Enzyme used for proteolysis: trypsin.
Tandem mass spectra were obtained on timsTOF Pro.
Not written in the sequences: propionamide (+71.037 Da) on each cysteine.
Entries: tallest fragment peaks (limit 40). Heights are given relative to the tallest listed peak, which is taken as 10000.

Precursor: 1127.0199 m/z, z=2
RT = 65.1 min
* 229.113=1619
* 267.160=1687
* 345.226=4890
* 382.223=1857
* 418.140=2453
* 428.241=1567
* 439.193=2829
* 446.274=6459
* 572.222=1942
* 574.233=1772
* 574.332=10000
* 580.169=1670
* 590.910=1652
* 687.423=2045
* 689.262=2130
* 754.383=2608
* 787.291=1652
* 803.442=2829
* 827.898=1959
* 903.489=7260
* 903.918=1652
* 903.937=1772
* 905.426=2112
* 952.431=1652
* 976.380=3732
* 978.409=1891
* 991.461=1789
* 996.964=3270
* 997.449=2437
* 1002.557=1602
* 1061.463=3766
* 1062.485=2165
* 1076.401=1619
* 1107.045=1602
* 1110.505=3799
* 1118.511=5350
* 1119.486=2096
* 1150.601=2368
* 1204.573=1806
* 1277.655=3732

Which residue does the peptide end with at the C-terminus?
Arginine (R)

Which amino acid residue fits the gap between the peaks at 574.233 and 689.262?
Delta = 115.029; match: aspartate (D) (residue mass 115.027).

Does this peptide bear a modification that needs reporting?
Yes, report oxidation on M10.

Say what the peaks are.
345.23 y3, 418.14 int CQD, 446.27 y4, 574.23 b5, 574.33 y5, 687.42 y6, 689.26 b6, 903.49 y8, 976.38 b8, 991.46 y16 2+, 1002.56 y9, 1118.51 p-NH3 2+, 1277.66 y11

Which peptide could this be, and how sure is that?
1. GDVCQDCIQM[Oxidation]VTDIQTAVR (prob. 0.99)

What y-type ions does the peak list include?
y3, y4, y5, y6, y8, y9, y11 and y16.

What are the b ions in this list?
b5, b6 and b8.

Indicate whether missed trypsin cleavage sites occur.
No.

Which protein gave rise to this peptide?
Prosaposin (PSAP, P07602), residues 195 to 213.